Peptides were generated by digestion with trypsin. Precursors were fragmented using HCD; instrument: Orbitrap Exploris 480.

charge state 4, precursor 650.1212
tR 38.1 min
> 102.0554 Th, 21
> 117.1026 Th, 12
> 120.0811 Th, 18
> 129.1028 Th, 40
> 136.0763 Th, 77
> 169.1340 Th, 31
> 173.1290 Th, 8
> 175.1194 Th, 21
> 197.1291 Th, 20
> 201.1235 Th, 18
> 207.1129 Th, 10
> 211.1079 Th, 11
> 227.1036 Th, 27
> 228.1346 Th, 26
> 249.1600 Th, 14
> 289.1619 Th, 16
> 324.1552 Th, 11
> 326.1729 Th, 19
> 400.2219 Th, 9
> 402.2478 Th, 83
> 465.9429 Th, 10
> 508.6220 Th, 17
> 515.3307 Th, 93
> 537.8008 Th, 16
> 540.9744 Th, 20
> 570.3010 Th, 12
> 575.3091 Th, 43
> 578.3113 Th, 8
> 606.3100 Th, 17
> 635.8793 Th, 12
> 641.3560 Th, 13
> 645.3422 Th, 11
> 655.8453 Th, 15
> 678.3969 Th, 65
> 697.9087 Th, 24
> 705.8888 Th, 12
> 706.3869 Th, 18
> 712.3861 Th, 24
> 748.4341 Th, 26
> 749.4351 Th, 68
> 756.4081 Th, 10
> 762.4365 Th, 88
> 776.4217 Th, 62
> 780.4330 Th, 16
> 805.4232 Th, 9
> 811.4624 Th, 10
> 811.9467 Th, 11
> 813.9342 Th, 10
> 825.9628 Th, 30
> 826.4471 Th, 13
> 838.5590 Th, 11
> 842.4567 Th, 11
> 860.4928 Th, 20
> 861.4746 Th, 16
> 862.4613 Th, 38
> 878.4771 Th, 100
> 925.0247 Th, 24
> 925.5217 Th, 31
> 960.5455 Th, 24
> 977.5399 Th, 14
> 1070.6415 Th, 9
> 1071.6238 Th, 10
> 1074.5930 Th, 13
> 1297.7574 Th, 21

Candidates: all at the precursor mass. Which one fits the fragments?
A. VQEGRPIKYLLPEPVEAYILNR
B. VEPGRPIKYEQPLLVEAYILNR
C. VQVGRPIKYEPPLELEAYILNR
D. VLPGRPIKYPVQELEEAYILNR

VQEGRPIKYLLPEPVEAYILNR, option A. Looking at matched b and y ions, we get 21 for A, 13 for B, 11 for C and 10 for D.

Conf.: secure, 99%
Assigned peaks: immonium E 102.06; immonium Y 136.08; int PV-CO 169.13; y1 175.12; int PV 197.13; b2-NH3 211.11; int PE 227.10; b2 228.13; y2 289.16; int PEP 324.16; int EPV 326.17; y3 402.25; b13+++ 508.62; y4 515.33; y9++ 537.80; b14+++ 540.97; b5 570.30; y5 678.40; b12++ 697.91; y6 749.44; b13++ 762.44; b7 780.43; b15++ 860.49; y7 878.48; b16++ 925.02; b16++ isotope 925.52; b17++ 960.55; y8 977.54; y9 1074.59; b11 1297.76